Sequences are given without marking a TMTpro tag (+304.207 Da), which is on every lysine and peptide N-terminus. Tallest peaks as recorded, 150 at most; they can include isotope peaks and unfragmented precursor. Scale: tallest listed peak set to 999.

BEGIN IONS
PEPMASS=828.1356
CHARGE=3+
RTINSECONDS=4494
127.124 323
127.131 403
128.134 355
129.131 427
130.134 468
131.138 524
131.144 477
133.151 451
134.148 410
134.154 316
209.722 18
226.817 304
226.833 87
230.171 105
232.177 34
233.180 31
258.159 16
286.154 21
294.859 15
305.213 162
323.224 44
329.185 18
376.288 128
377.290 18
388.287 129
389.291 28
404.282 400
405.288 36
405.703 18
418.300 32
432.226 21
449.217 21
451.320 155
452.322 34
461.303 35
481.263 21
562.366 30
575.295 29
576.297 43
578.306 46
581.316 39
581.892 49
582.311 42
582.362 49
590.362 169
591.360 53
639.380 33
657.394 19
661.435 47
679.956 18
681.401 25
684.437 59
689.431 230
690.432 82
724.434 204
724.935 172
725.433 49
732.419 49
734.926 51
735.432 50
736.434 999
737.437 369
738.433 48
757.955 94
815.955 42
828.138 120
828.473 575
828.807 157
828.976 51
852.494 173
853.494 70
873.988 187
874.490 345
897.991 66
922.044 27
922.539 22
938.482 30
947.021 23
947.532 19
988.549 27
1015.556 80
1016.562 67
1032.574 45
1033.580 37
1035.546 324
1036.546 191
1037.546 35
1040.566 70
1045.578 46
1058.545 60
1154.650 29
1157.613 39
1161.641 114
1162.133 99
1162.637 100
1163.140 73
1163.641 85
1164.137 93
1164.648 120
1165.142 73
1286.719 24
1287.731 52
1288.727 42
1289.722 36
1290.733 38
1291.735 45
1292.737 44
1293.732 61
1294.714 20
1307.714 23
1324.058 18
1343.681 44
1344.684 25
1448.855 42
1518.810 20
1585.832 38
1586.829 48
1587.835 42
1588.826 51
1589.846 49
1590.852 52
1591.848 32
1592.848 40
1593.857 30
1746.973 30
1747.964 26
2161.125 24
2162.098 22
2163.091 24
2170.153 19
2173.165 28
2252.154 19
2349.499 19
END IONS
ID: VWVYYKPSDPGMK (prob. 99%)
Modifications: only the fixed ones
Formula: C99[13C]21H183N19[15N]6O28S
Calculated monoisotopic mass: 2481.3912 Da
Cleavages seen: 10 of 12
Source protein: Uncharacterized protein (Bd2443, Q6MKF1)
Position in protein: 136-148
Species: Bdellovibrio bacteriovorus
Measured neutral mass: 2481.385 Da
Order not shown by the fragments: P7-D9
Fragment ions:
y1	451.32
y2	582.36
y3	639.38
y4	736.43
y7	1035.55
y9(2+)	815.96
y11(2+)	947.02
b1	404.28
b2	590.36
b3	689.43
b4	852.49
b5	1015.56
b6(2+)	724.43
b9	1746.97
b9(2+)	873.99
a1	376.29
a2	562.37
a3	661.44
prec(3+)	828.14
int. WV-28	258.16
int. WV	286.15
int. WVY	449.22
int. KPSD	732.42
intact tag	305.21
tag reporter	127.12
tag reporter	127.13
tag reporter	128.13
tag reporter	129.13
tag reporter	130.13
tag reporter	131.14
tag reporter	131.14
tag reporter	133.15
tag reporter	134.15
tag reporter	134.15
a1 M+1	377.29
b1 M+1	405.29
y1 M+1	452.32
b2 M+1	591.36
b3 M+1	690.43
b6(2+) M+1	724.94
b6(2+) M+2	725.43
y4 M+1	737.44
b4 M+1	853.49
b9(2+) M+1	874.49
b5 M+1	1016.56
y7 M+1	1036.55
y7 M+2	1037.55
b9 M+1	1747.96

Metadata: This one is from Bdellovibrio bacteriovorus HD100. Experimental condition: strain: HD100 and K-12 MG1655; material: cell pellet; genotype: wild type; medium: Ca/HEPES buffer. Digest: trypsin. Analysis was carried out on Orbitrap Fusion Lumos.